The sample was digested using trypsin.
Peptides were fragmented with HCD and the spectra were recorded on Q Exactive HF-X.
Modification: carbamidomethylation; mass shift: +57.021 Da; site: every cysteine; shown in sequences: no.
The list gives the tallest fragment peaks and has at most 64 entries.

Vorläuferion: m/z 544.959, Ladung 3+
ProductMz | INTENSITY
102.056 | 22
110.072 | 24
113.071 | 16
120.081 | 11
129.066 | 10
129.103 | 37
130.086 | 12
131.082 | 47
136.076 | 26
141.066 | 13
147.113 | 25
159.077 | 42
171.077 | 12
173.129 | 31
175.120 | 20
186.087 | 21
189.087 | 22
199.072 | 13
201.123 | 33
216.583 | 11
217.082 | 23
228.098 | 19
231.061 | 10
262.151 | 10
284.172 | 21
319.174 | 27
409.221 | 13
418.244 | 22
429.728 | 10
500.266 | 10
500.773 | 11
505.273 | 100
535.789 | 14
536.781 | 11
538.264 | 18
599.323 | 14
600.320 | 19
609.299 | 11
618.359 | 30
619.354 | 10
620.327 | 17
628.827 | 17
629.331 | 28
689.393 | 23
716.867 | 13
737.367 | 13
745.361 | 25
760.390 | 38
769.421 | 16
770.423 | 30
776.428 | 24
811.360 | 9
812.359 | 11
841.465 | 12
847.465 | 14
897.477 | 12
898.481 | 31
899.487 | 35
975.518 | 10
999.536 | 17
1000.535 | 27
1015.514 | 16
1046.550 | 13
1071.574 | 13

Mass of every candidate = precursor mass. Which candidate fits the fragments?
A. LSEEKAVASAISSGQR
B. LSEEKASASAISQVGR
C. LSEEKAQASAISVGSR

C fits best.

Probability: 0.99
Peak identities: imm E 102.056, a2 173.129, y1 175.120, b2 201.123, y2 262.151, y3 319.174, y4 418.244, y5 505.273, y6 618.359, y7 689.393, y14^2+ 716.867, y15^2+ 760.390, y8 776.428, y9 847.465, y10 975.518, b10 1015.514, y11 1046.550